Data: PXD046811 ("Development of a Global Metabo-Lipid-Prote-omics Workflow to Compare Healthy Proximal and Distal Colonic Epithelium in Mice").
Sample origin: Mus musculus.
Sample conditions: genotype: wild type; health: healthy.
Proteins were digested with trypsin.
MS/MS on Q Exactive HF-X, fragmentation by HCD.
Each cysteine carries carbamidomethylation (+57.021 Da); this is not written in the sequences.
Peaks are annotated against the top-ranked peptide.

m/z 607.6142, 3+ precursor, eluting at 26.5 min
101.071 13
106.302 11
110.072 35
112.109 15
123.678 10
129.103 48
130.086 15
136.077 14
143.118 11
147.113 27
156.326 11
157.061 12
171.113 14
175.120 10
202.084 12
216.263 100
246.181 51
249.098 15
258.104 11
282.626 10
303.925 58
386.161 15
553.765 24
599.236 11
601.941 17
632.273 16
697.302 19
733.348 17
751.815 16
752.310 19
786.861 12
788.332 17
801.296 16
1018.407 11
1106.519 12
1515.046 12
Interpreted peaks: {"147.113": "y1 +K", "246.181": "y2 +V", "786.861": "y13++", "249.098": "b2 +(pyro)-QH", "386.161": "b3 +H", "258.104": "b4++ +E", "801.296": "b7 +DGN", "599.236": "b10++ +HQM", "788.332": "b13++ +LHQ", "129.103": "y1-H2O", "130.086": "y1-NH3", "601.941": "precursor-NH3+++", "101.071": "imm(Q)", "110.072": "imm(H)"}
Peptide: (pyro)-QHHEDGNHQMLHQVK, probability 0.99
Modifications: cyclisation to pyroglutamate on the N-terminus | Chemical formula: C76H113N27O24S | Theoretical neutral mass: 1819.8172 Da | Mass error: +1.9 ppm | Backbone bonds with an ion: 7 of 14 | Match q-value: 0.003